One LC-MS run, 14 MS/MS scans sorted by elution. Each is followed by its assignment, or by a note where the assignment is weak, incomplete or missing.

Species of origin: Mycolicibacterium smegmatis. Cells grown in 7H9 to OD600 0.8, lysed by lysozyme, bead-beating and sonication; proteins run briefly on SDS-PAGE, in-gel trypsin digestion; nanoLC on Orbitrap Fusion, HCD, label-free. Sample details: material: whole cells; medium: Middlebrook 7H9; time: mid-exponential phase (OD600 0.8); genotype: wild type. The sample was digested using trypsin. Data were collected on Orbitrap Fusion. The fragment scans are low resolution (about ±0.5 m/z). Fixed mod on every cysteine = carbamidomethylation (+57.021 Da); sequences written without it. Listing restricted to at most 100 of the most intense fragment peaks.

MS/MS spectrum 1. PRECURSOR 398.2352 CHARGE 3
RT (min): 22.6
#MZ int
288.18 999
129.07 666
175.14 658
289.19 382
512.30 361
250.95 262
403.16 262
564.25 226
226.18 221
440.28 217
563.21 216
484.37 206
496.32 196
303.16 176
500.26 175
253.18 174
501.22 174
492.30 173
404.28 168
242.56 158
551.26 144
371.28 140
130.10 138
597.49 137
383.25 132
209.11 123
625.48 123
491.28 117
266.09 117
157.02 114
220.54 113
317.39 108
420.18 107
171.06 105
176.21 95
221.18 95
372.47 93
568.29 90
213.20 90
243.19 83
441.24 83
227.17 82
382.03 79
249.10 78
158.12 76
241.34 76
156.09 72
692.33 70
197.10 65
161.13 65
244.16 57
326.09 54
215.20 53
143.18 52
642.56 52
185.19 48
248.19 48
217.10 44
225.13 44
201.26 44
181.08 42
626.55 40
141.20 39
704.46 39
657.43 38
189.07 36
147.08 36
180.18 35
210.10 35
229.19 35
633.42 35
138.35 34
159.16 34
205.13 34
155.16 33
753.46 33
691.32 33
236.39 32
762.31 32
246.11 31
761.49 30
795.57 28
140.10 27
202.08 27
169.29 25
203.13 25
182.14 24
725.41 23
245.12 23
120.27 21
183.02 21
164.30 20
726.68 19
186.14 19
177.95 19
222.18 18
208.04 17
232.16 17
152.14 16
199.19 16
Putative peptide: IRELLQHQR
Confidence in the match: 0.50
Assigned peaks:
* 175.14 = y(1)
* 303.16 = y(2)
* 440.28 = y(3)
* 568.29 = y(4)
* 512.30 = b(4)
* 625.48 = b(5)
* 753.46 = b(6)
* 157.02 = y(1)-H2O
* 253.18 = b(2)-NH3
* 371.28 = a(3)
* 441.24 = y(3) isotope
* 626.55 = b(5) isotope

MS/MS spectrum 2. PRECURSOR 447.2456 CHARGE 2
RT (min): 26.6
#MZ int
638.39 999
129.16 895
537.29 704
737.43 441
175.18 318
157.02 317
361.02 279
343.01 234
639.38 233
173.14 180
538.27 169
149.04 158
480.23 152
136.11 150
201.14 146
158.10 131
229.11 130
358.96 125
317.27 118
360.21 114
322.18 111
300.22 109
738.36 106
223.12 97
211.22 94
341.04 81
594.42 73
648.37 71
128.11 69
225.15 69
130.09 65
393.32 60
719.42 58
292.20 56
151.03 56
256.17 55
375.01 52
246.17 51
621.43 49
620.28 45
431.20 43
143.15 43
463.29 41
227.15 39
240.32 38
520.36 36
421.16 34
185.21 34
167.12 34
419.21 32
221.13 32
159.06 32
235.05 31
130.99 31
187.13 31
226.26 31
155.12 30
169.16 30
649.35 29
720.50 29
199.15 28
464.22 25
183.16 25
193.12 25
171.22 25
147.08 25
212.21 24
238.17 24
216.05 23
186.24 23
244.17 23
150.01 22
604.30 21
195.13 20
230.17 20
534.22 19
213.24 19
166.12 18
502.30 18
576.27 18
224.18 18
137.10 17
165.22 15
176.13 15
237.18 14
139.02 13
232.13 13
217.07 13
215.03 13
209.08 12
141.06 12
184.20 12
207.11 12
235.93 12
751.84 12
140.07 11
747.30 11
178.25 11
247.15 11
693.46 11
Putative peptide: GVVTGYAAR
Confidence in the match: 0.99
Assigned peaks:
* 175.18 = y(1)
* 246.17 = y(2)
* 317.27 = y(3)
* 480.23 = y(4)
* 537.29 = y(5)
* 638.39 = y(6)
* 737.43 = y(7)
* 157.02 = b(2)
* 256.17 = b(3)
* 648.37 = b(7)
* 229.11 = y(2)-NH3
* 300.22 = y(3)-NH3
* 463.29 = y(4)-NH3
* 238.17 = b(3)-H2O
* 129.16 = a(2)
* 136.11 = imm. Y
* 538.27 = y(5) isotope
* 639.38 = y(6) isotope
* 649.35 = b(7) isotope
* 738.36 = y(7) isotope

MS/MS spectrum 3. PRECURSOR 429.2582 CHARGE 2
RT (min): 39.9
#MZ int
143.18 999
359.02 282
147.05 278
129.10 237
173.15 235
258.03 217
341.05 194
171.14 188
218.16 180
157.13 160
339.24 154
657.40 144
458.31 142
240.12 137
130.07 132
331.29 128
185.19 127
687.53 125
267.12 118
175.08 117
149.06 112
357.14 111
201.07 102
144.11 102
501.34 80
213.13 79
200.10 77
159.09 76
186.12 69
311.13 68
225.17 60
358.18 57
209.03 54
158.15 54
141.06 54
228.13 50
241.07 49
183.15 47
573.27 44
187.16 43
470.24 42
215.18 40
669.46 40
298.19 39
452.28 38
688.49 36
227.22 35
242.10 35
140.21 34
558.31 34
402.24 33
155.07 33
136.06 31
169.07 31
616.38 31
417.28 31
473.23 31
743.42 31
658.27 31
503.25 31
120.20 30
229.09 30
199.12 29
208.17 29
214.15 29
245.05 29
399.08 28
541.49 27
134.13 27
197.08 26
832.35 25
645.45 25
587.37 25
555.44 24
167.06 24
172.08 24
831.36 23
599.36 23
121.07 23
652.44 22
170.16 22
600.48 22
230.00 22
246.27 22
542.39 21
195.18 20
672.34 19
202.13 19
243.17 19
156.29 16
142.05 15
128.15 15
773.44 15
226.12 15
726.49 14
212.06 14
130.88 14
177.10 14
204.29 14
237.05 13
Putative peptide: GIEQVLAK
Confidence in the match: 0.75
Assigned peaks:
* 147.05 = y(1)
* 218.16 = y(2)
* 331.29 = y(3)
* 558.31 = y(5)
* 687.53 = y(6)
* 171.14 = b(2)
* 129.10 = y(1)-H2O
* 201.07 = y(2)-NH3
* 669.46 = y(6)-H2O
* 143.18 = a(2)
* 688.49 = y(6) isotope

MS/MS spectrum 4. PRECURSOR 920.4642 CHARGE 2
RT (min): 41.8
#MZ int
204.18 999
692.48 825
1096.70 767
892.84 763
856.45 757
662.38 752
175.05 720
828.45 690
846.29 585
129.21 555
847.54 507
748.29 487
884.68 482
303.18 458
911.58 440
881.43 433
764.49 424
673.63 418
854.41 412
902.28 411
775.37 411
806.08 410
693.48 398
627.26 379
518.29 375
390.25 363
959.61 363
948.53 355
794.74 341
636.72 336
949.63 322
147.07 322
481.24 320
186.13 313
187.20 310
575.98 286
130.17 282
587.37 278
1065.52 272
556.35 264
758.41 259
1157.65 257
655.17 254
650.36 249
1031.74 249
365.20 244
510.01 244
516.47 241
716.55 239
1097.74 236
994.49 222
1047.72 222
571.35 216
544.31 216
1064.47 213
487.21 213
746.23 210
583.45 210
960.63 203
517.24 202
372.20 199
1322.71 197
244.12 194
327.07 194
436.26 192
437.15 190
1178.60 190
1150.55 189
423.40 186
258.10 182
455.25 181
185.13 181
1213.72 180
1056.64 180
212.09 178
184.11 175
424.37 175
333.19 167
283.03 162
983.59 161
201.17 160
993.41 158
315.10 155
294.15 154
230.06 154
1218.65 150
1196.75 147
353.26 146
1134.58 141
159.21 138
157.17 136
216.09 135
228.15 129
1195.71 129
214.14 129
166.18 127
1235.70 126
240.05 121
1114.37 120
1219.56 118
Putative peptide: AGTDGNQVHLALGSGASVGK picked at isotope +1
Confidence in the match: 0.90
Assigned peaks:
* 147.07 = y(1)
* 204.18 = y(2)
* 303.18 = y(3)
* 390.25 = y(4)
* 518.29 = y(6)
* 662.38 = y(8)
* 775.37 = y(9)
* 846.29 = y(10)
* 959.61 = y(11)
* 1096.70 = y(12)
* 1195.71 = y(13)
* 748.29 = y(16) 2+
* 884.68 = y(19) 2+
* 230.06 = b(3)
* 993.41 = b(10)
* 1064.47 = b(11)
* 186.13 = y(2)-H2O
* 372.20 = y(4)-H2O
* 587.37 = y(7)-H2O
* 758.41 = y(9)-NH3
* 212.09 = b(3)-H2O
* 327.07 = b(4)-H2O
* 627.26 = b(7)-NH3
* 129.21 = b(2) or y(1)-H2O
* 960.63 = y(11) isotope
* 1097.74 = y(12) isotope

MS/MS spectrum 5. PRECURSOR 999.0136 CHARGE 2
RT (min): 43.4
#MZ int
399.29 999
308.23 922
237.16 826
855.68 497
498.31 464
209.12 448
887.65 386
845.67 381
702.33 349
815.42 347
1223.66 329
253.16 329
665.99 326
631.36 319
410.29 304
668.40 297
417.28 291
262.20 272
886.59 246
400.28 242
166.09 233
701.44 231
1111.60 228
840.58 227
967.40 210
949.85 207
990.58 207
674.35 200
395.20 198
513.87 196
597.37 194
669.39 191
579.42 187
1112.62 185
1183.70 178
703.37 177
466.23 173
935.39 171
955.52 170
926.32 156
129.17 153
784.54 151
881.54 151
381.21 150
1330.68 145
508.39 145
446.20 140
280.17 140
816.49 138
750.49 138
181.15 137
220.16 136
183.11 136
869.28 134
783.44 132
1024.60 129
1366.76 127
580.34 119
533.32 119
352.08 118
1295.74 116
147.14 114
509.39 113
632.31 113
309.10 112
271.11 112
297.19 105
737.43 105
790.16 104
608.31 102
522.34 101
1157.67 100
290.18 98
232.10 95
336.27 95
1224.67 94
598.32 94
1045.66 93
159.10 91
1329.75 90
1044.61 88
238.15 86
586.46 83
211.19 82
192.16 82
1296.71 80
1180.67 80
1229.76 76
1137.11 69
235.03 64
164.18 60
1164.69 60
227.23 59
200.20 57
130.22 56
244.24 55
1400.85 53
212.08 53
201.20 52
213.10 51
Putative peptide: VHAHADAIASALGDAVVHDK
Confidence in the match: 0.99
Assigned peaks:
* 147.14 = y(1)
* 262.20 = y(2)
* 399.29 = y(3)
* 498.31 = y(4)
* 597.37 = y(5)
* 668.40 = y(6)
* 783.44 = y(7)
* 840.58 = y(8)
* 1024.60 = y(10)
* 1111.60 = y(11)
* 1295.74 = y(13)
* 1366.76 = y(14)
* 845.67 = y(17) 2+
* 237.16 = b(2)
* 308.23 = b(3)
* 631.36 = b(6)
* 702.33 = b(7)
* 815.42 = b(8)
* 886.59 = b(9)
* 1044.61 = b(11)
* 1157.67 = b(12)
* 1329.75 = b(14)
* 1400.85 = b(15)
* 129.17 = y(1)-H2O
* 244.24 = y(2)-H2O
* 381.21 = y(3)-H2O
* 1164.69 = y(12)-H2O
* 290.18 = b(3)-H2O
* 955.52 = b(10)-H2O
* 209.12 = a(2)
* 280.17 = a(3)
* 417.28 = a(4)
* 674.35 = a(7)
* 579.42 = y(5)-H2O or b(12) 2+
* 400.28 = y(3) isotope
* 598.32 = y(5) isotope
* 632.31 = b(6) isotope
* 703.37 = b(7) isotope
* 816.49 = b(8) isotope
* 1112.62 = y(11) isotope
* 1296.71 = y(13) isotope

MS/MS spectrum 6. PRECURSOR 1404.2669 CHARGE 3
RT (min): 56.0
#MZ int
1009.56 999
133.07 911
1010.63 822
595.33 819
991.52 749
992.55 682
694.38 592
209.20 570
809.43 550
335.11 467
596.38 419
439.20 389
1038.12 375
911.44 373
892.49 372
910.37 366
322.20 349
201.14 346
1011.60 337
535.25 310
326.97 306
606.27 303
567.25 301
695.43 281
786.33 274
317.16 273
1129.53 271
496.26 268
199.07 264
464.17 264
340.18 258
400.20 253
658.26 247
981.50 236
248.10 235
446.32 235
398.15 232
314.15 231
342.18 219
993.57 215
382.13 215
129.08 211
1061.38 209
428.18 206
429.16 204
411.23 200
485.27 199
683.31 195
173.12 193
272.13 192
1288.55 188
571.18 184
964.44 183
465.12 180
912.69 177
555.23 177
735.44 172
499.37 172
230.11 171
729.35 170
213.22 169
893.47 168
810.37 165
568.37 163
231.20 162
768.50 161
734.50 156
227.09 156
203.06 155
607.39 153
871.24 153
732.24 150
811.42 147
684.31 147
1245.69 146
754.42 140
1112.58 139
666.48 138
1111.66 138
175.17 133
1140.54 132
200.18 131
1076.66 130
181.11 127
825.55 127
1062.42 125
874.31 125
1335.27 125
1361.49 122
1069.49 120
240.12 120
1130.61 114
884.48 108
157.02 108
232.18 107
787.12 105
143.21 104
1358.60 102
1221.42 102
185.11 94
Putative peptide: no reliable match

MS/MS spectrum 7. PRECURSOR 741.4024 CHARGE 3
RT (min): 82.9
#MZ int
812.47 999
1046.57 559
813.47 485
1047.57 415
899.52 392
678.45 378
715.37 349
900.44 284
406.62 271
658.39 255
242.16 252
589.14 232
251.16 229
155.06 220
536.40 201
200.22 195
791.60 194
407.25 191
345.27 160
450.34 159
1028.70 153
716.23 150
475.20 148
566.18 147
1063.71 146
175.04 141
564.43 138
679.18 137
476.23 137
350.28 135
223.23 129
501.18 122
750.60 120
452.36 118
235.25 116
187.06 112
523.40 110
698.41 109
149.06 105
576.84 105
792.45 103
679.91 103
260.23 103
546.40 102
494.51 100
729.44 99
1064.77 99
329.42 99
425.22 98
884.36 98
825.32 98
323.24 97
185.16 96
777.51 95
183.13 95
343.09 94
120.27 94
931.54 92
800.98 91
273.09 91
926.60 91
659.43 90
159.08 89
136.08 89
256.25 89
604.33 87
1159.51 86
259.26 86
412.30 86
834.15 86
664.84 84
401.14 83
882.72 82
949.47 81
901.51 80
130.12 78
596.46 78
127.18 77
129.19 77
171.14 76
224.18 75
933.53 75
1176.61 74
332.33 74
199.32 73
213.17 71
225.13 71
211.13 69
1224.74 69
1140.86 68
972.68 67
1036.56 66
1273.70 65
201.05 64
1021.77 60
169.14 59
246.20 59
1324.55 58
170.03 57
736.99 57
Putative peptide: HLVTIGGIGTNIFSPGPSEGIR
Confidence in the match: 0.99
Assigned peaks:
* 175.04 = y(1)
* 345.27 = y(3)
* 658.39 = y(6)
* 715.37 = y(7)
* 812.47 = y(8)
* 899.52 = y(9)
* 450.34 = y(9) 2+
* 1046.57 = y(10)
* 1273.70 = y(12)
* 251.16 = b(2)
* 350.28 = b(3)
* 564.43 = b(5)
* 678.45 = b(7)
* 791.60 = b(8)
* 1063.71 = b(11)
* 1176.61 = b(12)
* 589.14 = b(12) 2+
* 698.41 = y(7)-NH3
* 332.33 = b(3)-H2O
* 546.40 = b(5)-H2O
* 931.54 = b(10)-H2O
* 223.23 = a(2)
* 536.40 = a(5)
* 120.27 = imm. F
* 659.43 = y(6) isotope
* 716.23 = y(7) isotope
* 792.45 = b(8) isotope
* 813.47 = y(8) isotope
* 900.44 = y(9) isotope
* 1047.57 = y(10) isotope
* 1064.77 = b(11) isotope

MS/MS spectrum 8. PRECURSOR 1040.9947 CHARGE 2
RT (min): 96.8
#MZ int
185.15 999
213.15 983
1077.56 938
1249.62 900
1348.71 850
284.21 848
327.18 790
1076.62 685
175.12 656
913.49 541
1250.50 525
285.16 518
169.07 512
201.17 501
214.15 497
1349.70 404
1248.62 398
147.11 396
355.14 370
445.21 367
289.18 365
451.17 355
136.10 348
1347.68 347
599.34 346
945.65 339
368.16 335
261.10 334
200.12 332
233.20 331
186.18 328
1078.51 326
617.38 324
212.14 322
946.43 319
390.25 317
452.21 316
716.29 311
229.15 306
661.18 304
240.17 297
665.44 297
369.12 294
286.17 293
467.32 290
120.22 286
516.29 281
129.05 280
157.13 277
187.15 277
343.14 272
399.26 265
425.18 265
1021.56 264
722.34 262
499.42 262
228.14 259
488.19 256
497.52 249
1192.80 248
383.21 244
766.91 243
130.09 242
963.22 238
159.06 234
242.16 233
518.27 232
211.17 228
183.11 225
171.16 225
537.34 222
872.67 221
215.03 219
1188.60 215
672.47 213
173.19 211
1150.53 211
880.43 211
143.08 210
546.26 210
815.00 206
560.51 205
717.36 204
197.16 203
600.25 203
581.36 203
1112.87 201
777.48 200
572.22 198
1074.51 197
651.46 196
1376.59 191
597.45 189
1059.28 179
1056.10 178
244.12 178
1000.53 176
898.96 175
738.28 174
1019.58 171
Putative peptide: EGFEATVVGDGPSALAEFER
Confidence in the match: 0.90
Assigned peaks:
* 175.12 = y(1)
* 451.17 = y(3)
* 651.46 = y(5)
* 1019.58 = y(9)
* 1076.62 = y(10)
* 1248.62 = y(12)
* 1347.68 = y(13)
* 157.13 = y(1)-H2O
* 169.07 = b(2)-H2O
* 445.21 = b(4)-H2O
* 516.29 = b(5)-H2O
* 716.29 = b(7)-H2O
* 159.06 = a(2)
* 120.22 = imm. F

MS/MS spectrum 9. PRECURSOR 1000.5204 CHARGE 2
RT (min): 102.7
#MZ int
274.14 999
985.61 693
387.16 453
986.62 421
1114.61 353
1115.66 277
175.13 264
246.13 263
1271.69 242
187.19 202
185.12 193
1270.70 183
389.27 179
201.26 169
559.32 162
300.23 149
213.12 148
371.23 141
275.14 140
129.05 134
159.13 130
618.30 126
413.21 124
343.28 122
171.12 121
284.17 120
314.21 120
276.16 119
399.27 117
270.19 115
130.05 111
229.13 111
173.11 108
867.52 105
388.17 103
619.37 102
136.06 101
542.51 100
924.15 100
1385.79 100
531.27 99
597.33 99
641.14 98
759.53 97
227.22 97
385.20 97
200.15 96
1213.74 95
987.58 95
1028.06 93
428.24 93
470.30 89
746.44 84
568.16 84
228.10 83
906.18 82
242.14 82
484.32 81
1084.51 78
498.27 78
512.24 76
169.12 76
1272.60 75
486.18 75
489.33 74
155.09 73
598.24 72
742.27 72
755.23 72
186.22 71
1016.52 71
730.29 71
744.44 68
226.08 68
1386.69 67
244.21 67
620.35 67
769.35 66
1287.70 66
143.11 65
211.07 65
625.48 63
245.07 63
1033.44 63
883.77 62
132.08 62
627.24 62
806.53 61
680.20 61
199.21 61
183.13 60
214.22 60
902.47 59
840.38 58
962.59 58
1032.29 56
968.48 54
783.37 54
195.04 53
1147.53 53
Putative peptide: SWLVEDGVEPESIAVLTR
Confidence in the match: 0.99
Assigned peaks:
* 175.13 = y(1)
* 276.16 = y(2)
* 389.27 = y(3)
* 559.32 = y(5)
* 759.53 = y(7)
* 985.61 = y(9)
* 1114.61 = y(10)
* 1213.74 = y(11)
* 1270.70 = y(12)
* 1385.79 = y(13)
* 274.14 = b(2)
* 387.16 = b(3)
* 486.18 = b(4)
* 730.29 = b(6)
* 371.23 = y(3)-H2O
* 470.30 = y(4)-H2O
* 968.48 = y(9)-NH3
* 597.33 = b(5)-H2O
* 769.35 = b(7)-H2O
* 246.13 = a(2)
* 1084.51 = a(10)
* 159.13 = imm. W
* 388.17 = b(3) isotope
* 986.62 = y(9) isotope
* 1115.66 = y(10) isotope
* 1386.69 = y(13) isotope

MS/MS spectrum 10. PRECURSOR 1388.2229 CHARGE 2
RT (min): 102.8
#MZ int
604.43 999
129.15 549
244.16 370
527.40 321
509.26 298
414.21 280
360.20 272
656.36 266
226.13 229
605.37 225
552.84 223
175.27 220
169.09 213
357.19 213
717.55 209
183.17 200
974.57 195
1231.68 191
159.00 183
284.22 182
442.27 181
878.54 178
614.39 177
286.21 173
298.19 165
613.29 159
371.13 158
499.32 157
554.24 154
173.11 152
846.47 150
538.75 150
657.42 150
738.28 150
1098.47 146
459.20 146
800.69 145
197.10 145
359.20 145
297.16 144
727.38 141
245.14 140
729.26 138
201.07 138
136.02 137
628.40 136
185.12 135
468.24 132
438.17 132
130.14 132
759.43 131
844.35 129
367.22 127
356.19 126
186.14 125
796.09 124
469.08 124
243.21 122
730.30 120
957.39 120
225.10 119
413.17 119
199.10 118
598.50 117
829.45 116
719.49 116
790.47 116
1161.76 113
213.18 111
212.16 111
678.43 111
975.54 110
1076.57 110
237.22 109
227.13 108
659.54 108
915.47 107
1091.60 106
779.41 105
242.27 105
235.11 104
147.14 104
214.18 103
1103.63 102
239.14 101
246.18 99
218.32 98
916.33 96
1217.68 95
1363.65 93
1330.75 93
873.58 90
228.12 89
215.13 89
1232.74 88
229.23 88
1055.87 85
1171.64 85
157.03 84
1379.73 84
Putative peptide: VADKIEAGMVFVNAVGAEGAELPFGGVK
Confidence in the match: 0.99
Assigned peaks:
* 147.14 = y(1)
* 246.18 = y(2)
* 360.20 = y(4)
* 604.43 = y(6)
* 717.55 = y(7)
* 846.47 = y(8)
* 974.57 = y(10)
* 1103.63 = y(11)
* 1231.68 = y(13)
* 1330.75 = y(14)
* 286.21 = b(3)
* 414.21 = b(4)
* 527.40 = b(5)
* 656.36 = b(6)
* 727.38 = b(7)
* 915.47 = b(9)
* 1161.76 = b(11)
* 129.15 = y(1)-H2O
* 829.45 = y(8)-NH3
* 509.26 = b(5)-H2O
* 499.32 = a(5)
* 628.40 = a(6)
* 605.37 = y(6) isotope
* 657.42 = b(6) isotope
* 975.54 = y(10) isotope

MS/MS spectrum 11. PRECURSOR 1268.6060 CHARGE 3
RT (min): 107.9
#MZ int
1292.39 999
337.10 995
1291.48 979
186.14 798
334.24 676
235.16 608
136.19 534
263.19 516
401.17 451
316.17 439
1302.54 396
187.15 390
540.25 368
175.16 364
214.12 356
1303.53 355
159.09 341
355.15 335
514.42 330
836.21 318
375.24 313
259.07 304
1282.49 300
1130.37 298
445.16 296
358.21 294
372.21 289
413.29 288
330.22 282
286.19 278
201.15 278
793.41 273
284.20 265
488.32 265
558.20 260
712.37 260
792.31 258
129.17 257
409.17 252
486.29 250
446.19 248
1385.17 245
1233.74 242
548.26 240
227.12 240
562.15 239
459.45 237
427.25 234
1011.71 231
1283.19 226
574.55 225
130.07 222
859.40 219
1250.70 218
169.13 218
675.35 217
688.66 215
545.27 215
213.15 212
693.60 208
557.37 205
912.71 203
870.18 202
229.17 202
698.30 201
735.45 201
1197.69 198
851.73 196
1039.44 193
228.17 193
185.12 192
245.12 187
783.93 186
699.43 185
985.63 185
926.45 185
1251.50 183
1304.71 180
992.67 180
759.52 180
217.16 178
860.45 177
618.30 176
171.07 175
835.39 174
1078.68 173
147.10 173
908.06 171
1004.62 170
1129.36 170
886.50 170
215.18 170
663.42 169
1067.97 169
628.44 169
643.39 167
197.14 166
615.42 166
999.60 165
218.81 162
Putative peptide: NVFDDTTDEWPQVSWESVAERDPDVLVLADLSR
Confidence in the match: 0.90
Assigned peaks:
* 175.16 = y(1)
* 375.24 = y(3)
* 886.50 = y(8)
* 985.63 = y(9)
* 1197.69 = y(11)
* 992.67 = y(18) 2+
* 1129.36 = y(20) 2+
* 1291.48 = y(23) 2+
* 214.12 = b(2)
* 793.41 = b(7)
* 245.12 = y(2)-NH3
* 358.21 = y(3)-NH3
* 197.14 = b(2)-NH3
* 675.35 = b(6)-NH3
* 1302.54 = b(11)-H2O
* 186.14 = a(2)
* 159.09 = imm. W
* 1303.53 = b(11)-H2O isotope

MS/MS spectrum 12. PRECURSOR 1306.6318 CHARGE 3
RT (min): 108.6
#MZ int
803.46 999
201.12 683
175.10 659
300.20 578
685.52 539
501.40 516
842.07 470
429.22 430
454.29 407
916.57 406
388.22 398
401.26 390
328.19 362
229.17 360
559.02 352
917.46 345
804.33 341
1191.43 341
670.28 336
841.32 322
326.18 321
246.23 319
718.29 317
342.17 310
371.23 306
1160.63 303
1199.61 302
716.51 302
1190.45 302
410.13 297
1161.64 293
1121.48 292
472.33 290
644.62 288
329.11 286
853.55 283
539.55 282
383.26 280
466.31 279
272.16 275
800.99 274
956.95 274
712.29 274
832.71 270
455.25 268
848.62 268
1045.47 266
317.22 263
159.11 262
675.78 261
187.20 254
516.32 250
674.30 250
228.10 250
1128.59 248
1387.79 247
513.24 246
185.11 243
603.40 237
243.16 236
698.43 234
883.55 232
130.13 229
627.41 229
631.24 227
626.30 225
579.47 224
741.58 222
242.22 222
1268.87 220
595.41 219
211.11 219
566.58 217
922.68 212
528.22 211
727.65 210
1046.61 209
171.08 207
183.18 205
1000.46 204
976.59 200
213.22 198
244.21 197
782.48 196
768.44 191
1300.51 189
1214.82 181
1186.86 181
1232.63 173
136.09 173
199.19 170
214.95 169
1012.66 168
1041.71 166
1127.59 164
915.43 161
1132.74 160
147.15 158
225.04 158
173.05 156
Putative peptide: AEVTDDDGKPVATSIVTMLGEAEIDEADEISSQIAAAR
Confidence in the match: 0.90
Assigned peaks:
* 175.10 = y(1)
* 246.23 = y(2)
* 317.22 = y(3)
* 159.11 = y(3) 2+
* 388.22 = y(4)
* 501.40 = y(5)
* 716.51 = y(7)
* 803.46 = y(8)
* 916.57 = y(9)
* 1045.47 = y(10)
* 1160.63 = y(11)
* 201.12 = b(2)
* 300.20 = b(3)
* 401.26 = b(4)
* 516.32 = b(5)
* 631.24 = b(6)
* 466.31 = b(9) 2+
* 1127.59 = b(11)
* 698.43 = y(7)-H2O
* 383.26 = b(4)-H2O
* 173.05 = a(2)
* 272.16 = a(3)
* 1000.46 = a(10)
* 804.33 = y(8) isotope
* 1046.61 = y(10) isotope

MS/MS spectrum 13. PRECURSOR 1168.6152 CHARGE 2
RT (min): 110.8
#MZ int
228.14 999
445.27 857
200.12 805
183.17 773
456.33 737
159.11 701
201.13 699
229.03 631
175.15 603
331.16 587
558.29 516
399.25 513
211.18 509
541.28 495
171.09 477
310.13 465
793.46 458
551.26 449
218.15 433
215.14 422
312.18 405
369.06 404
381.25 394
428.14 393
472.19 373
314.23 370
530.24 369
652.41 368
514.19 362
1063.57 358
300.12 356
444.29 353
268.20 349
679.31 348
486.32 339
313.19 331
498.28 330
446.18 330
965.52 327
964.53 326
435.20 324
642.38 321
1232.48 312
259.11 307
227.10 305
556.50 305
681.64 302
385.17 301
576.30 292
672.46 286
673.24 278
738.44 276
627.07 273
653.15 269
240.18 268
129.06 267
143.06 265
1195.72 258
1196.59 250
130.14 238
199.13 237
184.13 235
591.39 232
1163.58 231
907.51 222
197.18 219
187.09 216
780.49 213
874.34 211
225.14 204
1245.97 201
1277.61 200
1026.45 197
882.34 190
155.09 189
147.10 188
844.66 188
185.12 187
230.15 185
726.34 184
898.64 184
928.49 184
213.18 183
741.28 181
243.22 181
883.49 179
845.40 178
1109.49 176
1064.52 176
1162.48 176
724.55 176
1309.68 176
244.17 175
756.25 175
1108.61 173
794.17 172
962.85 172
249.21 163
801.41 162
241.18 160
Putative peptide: PITSSTLTEEDVVATIEYLVR
Confidence in the match: 0.90
Assigned peaks:
* 175.15 = y(1)
* 679.31 = y(5)
* 964.53 = y(8)
* 1063.57 = y(9)
* 1162.48 = y(10)
* 1277.61 = y(11)
* 211.18 = b(2)
* 312.18 = b(3)
* 399.25 = b(4)
* 486.32 = b(5)
* 801.41 = b(8)
* 381.25 = b(4)-H2O
* 183.17 = a(2)
* 672.46 = a(7)
* 1064.52 = y(9) isotope

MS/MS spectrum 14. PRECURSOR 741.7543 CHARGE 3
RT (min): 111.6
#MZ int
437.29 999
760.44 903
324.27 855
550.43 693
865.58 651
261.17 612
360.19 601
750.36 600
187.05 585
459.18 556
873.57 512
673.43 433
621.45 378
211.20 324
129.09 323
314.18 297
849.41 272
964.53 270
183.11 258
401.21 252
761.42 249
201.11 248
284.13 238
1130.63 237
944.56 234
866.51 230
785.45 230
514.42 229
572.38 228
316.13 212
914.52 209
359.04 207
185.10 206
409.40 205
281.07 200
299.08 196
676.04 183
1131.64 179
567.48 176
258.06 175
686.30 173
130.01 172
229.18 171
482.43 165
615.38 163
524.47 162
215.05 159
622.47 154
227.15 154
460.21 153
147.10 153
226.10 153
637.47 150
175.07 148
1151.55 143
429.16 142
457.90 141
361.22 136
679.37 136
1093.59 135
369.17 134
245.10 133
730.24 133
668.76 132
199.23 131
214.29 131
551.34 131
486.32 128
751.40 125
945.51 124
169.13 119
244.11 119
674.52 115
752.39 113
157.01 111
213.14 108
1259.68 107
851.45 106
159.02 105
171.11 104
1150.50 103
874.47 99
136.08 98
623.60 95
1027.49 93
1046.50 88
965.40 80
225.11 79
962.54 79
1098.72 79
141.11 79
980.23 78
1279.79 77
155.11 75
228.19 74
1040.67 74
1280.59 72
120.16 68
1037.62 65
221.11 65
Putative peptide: PLLIIAEDVEGEALSTLVVNK
Confidence in the match: 0.90
Assigned peaks:
* 147.10 = y(1)
* 261.17 = y(2)
* 360.19 = y(3)
* 459.18 = y(4)
* 572.38 = y(5)
* 673.43 = y(6)
* 760.44 = y(7)
* 873.57 = y(8)
* 944.56 = y(9)
* 1130.63 = y(11)
* 1259.68 = y(12)
* 211.20 = b(2)
* 324.27 = b(3)
* 437.29 = b(4)
* 550.43 = b(5)
* 621.45 = b(6)
* 750.36 = b(7)
* 865.58 = b(8)
* 964.53 = b(9)
* 1093.59 = b(10)
* 1279.79 = b(12)
* 676.04 = b(13) 2+
* 129.09 = y(1)-H2O
* 244.11 = y(2)-NH3
* 183.11 = a(2)
* 361.22 = y(3) isotope
* 460.21 = y(4) isotope
* 551.34 = b(5) isotope
* 622.47 = b(6) isotope
* 674.52 = y(6) isotope
* 751.40 = b(7) isotope
* 761.42 = y(7) isotope
* 866.51 = b(8) isotope
* 874.47 = y(8) isotope
* 945.51 = y(9) isotope
* 965.40 = b(9) isotope
* 1131.64 = y(11) isotope